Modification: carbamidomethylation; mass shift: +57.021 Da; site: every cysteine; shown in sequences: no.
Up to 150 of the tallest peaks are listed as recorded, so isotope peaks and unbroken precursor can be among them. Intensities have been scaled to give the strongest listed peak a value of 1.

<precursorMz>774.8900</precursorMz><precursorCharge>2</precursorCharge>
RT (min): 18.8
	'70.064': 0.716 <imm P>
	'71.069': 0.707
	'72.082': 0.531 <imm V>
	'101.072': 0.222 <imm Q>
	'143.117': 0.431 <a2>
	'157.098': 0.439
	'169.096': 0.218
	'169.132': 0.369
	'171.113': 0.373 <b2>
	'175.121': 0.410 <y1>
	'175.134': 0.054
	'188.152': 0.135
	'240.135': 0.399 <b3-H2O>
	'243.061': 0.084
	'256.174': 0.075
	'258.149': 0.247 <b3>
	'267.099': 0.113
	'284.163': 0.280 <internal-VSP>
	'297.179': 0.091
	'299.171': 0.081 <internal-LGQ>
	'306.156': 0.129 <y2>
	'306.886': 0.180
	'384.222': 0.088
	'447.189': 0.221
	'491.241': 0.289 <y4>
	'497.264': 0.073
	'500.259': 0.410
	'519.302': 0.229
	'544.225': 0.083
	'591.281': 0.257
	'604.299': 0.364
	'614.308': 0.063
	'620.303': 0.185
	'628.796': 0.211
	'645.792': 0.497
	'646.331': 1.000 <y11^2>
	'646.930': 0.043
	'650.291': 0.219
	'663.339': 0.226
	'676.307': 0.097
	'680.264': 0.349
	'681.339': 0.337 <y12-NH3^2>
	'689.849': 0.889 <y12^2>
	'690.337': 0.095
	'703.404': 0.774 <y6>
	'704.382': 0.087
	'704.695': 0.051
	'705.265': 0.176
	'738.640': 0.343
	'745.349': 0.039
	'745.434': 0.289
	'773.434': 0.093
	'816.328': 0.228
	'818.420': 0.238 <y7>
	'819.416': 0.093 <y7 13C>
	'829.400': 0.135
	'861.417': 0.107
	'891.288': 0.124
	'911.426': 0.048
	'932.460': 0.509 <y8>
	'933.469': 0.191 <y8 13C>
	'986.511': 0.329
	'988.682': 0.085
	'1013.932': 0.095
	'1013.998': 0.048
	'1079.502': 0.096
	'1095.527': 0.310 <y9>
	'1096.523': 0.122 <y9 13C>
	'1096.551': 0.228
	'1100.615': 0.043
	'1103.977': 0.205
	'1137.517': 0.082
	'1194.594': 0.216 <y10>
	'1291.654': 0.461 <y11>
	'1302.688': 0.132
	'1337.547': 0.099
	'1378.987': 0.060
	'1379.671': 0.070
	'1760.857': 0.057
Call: AVSPVYNDVLGQMR
Certainty: probable
Modified residues: none
Formula: C67H109N19O21S
Precursor error: -7.2 ppm
Matched intensity: 49%
Residues whose order the peaks leave open: A1-V2, V9-L10, G11-Q12

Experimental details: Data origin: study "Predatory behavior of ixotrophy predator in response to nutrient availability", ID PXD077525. Organism(s): Saprospira sp. CCB-QB6. Experimental condition: strain: CCB-QB6; material: culture supernatant (secreted proteins); medium: high-nutrient; time: 9 h. Digestion was done with trypsin. Fragment spectra were generated by CID and measured on 6550 iFunnel Q-TOF LC/MS.